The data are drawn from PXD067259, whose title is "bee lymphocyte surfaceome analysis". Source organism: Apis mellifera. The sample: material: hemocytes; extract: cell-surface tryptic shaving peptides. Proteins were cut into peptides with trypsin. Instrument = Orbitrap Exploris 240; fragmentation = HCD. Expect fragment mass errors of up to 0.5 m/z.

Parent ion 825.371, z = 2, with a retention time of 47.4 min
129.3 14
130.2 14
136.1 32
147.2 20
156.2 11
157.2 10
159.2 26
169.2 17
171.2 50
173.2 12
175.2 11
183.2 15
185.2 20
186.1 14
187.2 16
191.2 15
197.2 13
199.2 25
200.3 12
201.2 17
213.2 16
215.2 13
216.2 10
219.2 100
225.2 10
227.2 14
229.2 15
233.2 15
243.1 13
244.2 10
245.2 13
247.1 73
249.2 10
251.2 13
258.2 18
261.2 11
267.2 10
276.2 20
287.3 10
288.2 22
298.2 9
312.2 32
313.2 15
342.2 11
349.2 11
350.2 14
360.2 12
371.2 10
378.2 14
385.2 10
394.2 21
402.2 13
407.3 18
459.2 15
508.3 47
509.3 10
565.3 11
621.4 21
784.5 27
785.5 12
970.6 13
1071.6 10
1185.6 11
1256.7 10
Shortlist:
1) DMFANTWYITMEK (prob. 0.99)
Theoretical neutral mass: 1648.7266 Da
Backbone bonds with an ion: 11 of 12
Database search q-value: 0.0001
Taxon: Apis mellifera
Residues whose order the peaks leave open: D1-M2
Peak identities: y1 at 147.2 | y2 at 276.2 | y3 at 407.3 | y4 at 508.3 | y5 at 621.4 | y6 at 784.5 | y7 at 970.6 | y8 at 1071.6 | y9 at 1185.6 | y10 at 1256.7 | b2 at 247.1 | b3 at 394.2 | y1-H2O at 129.3 | y2-H2O at 258.2 | b2-H2O at 229.2 | a2 at 219.2 | imm. Y at 136.1 | imm. W at 159.2 | y4 13C at 509.3 | y6 13C at 785.5